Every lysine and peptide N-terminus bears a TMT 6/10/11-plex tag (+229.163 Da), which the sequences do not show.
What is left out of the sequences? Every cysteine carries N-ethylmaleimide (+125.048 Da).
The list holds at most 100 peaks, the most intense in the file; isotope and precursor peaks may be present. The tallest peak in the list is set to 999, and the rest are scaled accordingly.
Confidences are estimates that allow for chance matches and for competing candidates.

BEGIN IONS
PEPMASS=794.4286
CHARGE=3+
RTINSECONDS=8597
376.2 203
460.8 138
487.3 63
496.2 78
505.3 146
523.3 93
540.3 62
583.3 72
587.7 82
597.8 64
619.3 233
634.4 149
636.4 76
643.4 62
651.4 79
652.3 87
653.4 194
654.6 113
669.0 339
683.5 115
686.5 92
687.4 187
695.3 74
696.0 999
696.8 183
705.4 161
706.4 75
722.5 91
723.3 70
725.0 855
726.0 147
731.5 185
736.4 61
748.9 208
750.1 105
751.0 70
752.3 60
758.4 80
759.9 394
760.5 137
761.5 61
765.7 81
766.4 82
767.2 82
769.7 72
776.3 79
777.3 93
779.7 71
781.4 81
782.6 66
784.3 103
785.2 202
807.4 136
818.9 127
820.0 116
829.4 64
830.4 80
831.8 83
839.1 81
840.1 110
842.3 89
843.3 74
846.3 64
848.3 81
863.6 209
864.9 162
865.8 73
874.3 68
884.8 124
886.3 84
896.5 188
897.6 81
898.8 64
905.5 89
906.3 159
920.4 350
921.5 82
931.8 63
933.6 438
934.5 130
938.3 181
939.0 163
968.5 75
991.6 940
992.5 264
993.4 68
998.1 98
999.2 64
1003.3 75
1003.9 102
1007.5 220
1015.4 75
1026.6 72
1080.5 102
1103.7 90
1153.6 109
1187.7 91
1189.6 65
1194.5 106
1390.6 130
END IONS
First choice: FYLPGLAPVNFCAEEK (prob. 0.99)
PTMs: only the fixed ones
Molecular formula: C107[13C]8H171N21[15N]2O29S
Matched intensity: 44%
Neutral mass: 2380.264 Da
Residues whose order the peaks leave open: P4-L6, P8-V9
Interpreted peaks: y1+ (376.2); y2+ (505.3); y3+ (634.4); y4+ (705.4); y5+ (933.6); y6+ (1080.5); y7+ (1194.5); y7++ (597.8); y9++ (696.0); y10++ (731.5); y13++ (864.9); y15++ (1003.3); b2+ (540.3); b3+ (653.4); b6+ (920.4); b7+ (991.6); b9+ (1187.7); b10++ (651.4); b11++ (725.0); b12++ (839.1); b14++ (939.0); y2-H2O+ (487.3); b5+ or y12-H2O++ (807.4); y4+ iso1 (706.4); y5+ iso1 (934.5); b7+ iso1 (992.5)

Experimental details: In terms of species, the sample is from Mus musculus. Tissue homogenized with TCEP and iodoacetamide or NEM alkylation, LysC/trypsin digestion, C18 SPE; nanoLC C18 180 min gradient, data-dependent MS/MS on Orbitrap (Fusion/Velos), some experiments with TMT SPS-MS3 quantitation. Cleaved with trypsin. Data were collected with CID fragmentation on LTQ Orbitrap Velos. MS2 resolution: low (0.5 m/z tolerance).